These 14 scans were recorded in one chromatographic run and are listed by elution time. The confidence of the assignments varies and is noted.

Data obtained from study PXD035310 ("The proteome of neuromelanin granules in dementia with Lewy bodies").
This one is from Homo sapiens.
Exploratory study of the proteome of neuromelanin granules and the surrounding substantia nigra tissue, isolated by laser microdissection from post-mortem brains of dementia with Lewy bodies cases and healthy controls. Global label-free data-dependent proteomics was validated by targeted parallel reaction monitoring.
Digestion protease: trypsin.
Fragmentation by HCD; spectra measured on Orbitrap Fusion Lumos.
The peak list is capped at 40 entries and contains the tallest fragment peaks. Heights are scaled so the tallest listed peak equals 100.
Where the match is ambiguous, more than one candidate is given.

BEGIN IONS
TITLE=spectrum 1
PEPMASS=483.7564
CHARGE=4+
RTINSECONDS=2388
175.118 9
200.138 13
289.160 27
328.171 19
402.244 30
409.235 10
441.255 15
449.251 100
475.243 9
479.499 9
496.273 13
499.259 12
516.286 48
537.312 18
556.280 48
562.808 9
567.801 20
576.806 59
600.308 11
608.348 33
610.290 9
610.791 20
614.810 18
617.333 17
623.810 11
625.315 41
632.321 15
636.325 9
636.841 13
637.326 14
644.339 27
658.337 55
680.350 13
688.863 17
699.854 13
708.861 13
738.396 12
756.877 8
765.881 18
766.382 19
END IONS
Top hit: (cam)-RNLDIERPTYTNLNR
Chance of being right: 0.65
Interpreted peaks: 175.118: y1, 289.160: y2, 328.171: b2, 402.244: y3, 441.255: b3, 479.499: p-NH3^4, 499.259: y4-NH3, 516.286: y4, 556.280: b4, 567.801: y9^2, 576.806: b9^2, 600.308: y5-NH3, 617.333: y5, 623.810: y10-NH3^2, 632.321: y10^2, 658.337: b10^2, 680.350: y11-NH3^2, 688.863: y11^2, 699.854: b11-H2O^2, 708.861: b11^2, 756.877: b12-H2O^2, 765.881: b12^2, 766.382: b12^2 iso1

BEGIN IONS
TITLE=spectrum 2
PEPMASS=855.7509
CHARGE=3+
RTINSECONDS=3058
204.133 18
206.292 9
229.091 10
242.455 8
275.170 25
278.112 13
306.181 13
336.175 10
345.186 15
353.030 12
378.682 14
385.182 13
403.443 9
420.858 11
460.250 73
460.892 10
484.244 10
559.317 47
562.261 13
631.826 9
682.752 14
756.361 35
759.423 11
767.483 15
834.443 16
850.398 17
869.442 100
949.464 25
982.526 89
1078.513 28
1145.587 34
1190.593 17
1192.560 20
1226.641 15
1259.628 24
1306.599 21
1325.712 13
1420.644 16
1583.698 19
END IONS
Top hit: no confident match

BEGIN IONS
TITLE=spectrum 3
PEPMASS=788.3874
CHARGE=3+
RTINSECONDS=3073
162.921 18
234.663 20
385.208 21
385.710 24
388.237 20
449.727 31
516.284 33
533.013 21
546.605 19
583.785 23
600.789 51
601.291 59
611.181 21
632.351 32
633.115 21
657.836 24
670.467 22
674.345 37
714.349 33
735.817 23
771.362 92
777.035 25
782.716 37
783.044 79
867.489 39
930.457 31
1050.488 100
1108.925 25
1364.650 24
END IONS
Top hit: (cam)-RLTGFHETSNINDFSAGVANR
Chance of being right: 0.30
Interpreted peaks: 385.208: b6^2, 449.727: b7^2, 516.284: y5, 600.789: b10^2, 601.291: b10^2 iso1, 632.351: b5, 674.345: y7, 714.349: b12^2, 782.716: p-NH3^3, 783.044: p-NH3^3 iso1, 1050.488: y10, 1364.650: y13

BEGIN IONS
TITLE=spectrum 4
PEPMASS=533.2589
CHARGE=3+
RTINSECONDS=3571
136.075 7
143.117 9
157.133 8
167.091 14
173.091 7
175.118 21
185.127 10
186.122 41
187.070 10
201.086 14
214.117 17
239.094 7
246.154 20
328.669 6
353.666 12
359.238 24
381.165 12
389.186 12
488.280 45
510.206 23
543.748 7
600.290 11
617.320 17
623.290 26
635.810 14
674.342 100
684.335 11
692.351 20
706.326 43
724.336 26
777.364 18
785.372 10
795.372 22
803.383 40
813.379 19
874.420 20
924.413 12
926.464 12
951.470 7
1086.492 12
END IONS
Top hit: H(cam)WELTAEGEEIAR
Chance of being right: 0.50
Alternative assignments: (cam)-HWELTAEGEEIAR, probability 0.20
The doubt is over which residue is modified.
Interpreted peaks (top candidate): 157.133: int. IA-CO, 167.091: a1, 173.091: int. TA, 175.118: y1, 185.127: int. IA, 187.070: int. EG, 201.086: int. AE, 246.154: y2, 328.669: y6-H2O^2, 353.666: b5-H2O^2, 359.238: y3, 381.165: b2, 389.186: b6-H2O^2, 488.280: y4, 510.206: b3, 600.290: y5-NH3, 617.320: y5, 623.290: b4, 674.342: y6, 706.326: b5-H2O, 724.336: b5, 777.364: b6-H2O, 785.372: y7-H2O, 795.372: b6, 803.383: y7, 874.420: y8, 924.413: b7

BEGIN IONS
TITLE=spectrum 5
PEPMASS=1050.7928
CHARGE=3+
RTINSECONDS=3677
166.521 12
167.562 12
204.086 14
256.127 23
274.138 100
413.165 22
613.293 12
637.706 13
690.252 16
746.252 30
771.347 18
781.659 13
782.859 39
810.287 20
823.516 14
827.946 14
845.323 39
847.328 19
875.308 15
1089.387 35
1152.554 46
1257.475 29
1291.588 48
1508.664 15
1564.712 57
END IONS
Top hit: unknown

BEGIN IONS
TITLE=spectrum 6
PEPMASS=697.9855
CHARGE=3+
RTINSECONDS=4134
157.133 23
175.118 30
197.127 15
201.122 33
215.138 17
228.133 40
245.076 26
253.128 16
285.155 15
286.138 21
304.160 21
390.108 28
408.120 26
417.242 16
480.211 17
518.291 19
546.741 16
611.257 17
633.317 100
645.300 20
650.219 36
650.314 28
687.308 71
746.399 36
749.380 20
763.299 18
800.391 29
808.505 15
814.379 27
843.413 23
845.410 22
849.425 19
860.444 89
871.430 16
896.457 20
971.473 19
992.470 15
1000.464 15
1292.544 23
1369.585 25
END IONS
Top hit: AFTH(cam)TAQYDEAISDYFR
Chance of being right: 0.15
Alternative assignments: (cam)-AFTHTAQYDEAISDYFR, probability 0.15
The doubt is over which residue is modified.
Interpreted peaks (top candidate): 175.118: y1, 480.211: b8-H2O^2, 546.741: b9^2, 611.257: b10^2, 687.308: y5, 800.391: y6, 814.379: b7, 871.430: y7, 1000.464: y8, 1292.544: b11

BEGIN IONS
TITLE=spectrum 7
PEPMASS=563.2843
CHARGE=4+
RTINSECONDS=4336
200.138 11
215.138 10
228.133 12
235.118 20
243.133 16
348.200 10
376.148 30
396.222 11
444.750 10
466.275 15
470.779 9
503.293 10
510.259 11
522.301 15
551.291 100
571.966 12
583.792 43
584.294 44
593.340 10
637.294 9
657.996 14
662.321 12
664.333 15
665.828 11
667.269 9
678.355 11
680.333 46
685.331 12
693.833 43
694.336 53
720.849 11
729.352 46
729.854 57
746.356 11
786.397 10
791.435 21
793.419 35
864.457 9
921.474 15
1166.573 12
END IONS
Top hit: no peptide assigned

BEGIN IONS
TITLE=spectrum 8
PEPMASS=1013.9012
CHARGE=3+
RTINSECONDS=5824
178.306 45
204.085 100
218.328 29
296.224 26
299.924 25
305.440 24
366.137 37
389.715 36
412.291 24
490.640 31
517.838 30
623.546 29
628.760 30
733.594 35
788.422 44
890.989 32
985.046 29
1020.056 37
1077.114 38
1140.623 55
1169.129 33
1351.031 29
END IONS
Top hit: AAYQVAALPKGSRIEIEAVAIQGPLTTASL at M+1
Chance of being right: 0.60
Interpreted peaks: 788.422: b8, 890.989: b17-NH3^2, 985.046: y19^2, 1020.056: b20^2, 1140.623: b22^2, 1169.129: b23^2

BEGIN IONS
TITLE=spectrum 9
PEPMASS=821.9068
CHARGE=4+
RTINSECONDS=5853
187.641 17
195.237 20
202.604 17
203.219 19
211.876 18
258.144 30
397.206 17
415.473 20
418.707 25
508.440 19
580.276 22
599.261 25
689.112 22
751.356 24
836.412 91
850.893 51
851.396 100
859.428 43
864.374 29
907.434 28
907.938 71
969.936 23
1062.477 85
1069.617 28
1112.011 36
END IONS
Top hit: none found

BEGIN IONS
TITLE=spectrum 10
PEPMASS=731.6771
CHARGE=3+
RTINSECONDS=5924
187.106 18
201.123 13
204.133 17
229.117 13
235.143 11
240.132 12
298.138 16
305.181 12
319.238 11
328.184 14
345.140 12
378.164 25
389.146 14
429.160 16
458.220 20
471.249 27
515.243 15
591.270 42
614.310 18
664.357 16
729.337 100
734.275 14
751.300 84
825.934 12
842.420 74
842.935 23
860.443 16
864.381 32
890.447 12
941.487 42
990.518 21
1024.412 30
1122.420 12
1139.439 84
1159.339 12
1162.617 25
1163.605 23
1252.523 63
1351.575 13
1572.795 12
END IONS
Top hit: (cam)-ISAEGVDIVLDC(cam)LC(cam)GDNTGK
Chance of being right: 0.65
Alternative assignments: ISAE(cam)GVDIVLDC(cam)LC(cam)GDNTGK, probability 0.05
The doubt is over which residue is modified.
Interpreted peaks (top candidate): 187.106: y2-NH3, 201.123: int. DI-CO, 204.133: y2, 229.117: int. DI, 240.132: b2-H2O, 305.181: y3, 328.184: int. VDI, 345.140: int. SAEG, 389.146: int. LDC(cam), 458.220: b4, 515.243: b5, 591.270: y6, 614.310: b6, 729.337: b7, 734.275: y7-NH3, 751.300: y7, 842.420: b8, 864.381: y8, 941.487: b9, 1024.412: y9, 1122.420: y10-NH3, 1139.439: y10, 1252.523: y11

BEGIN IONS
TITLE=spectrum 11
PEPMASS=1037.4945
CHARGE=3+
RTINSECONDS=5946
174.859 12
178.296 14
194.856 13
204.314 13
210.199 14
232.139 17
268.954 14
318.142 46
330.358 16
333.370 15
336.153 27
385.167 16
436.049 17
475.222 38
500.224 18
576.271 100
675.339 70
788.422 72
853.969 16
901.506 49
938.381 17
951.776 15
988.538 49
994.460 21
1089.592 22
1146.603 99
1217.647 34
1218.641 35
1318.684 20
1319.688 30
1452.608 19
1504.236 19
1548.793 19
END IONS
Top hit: ATYIGTSNWSGNYFTETAGTSLLVTQN(deam)GR
Chance of being right: 0.95
Interpreted peaks: 232.139: y2, 318.142: b3-H2O, 336.153: b3, 475.222: y4, 576.271: y5, 675.339: y6, 788.422: y7, 901.506: y8, 988.538: y9, 994.460: b9, 1089.592: y10, 1146.603: y11, 1217.647: y12, 1218.641: y12 iso1, 1318.684: y13, 1319.688: y13 iso1, 1548.793: y15

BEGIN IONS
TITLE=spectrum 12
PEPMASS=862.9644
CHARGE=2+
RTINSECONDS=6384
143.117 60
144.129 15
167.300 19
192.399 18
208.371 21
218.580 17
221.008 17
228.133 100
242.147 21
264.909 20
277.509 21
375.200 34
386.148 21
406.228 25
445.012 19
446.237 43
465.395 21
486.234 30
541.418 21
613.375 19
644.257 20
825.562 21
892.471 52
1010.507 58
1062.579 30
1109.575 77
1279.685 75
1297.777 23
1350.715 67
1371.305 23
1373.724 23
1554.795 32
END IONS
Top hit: (cam)-LGFAGLVQEISFGTTK
Chance of being right: 0.35
Interpreted peaks: 143.117: a1, 228.133: b2, 242.147: int. AGL, 375.200: b3, 406.228: y4, 446.237: b4, 1010.507: y9, 1109.575: y10, 1279.685: y12, 1350.715: y13, 1554.795: y15

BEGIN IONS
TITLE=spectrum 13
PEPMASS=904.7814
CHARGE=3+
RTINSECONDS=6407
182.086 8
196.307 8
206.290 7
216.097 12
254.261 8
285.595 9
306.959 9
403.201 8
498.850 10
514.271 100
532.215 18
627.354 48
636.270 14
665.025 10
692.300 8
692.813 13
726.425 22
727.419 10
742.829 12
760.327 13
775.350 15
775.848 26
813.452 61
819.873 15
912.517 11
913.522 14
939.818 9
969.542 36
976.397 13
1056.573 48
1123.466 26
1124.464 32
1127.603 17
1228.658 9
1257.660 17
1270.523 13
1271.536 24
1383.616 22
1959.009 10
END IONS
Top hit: (cam)-ASGVC(cam)IDSEFFLTTASGVSVLPQNR
Chance of being right: 0.60
Interpreted peaks: 216.097: b2, 514.271: y4, 532.215: b5, 627.354: y5, 726.425: y6, 760.327: b7, 813.452: y7, 912.517: y8, 969.542: y9, 976.397: b9, 1056.573: y10, 1123.466: b10, 1124.464: b10 iso1, 1127.603: y11, 1228.658: y12, 1270.523: b11, 1383.616: b12

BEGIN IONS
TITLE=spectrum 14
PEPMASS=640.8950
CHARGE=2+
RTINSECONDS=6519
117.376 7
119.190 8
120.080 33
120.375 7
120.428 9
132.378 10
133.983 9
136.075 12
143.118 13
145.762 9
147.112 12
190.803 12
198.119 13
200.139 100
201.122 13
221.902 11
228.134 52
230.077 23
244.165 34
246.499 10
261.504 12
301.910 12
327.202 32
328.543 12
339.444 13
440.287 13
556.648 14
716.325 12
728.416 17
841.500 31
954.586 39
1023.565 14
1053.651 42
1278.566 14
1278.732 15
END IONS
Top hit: (cam)-GIVLLEELLPK
Chance of being right: 0.65
Interpreted peaks: 147.112: y1, 200.139: a2, 228.134: b2, 244.165: y2, 327.202: b3, 440.287: b4, 728.416: y6, 841.500: y7, 954.586: y8, 1053.651: y9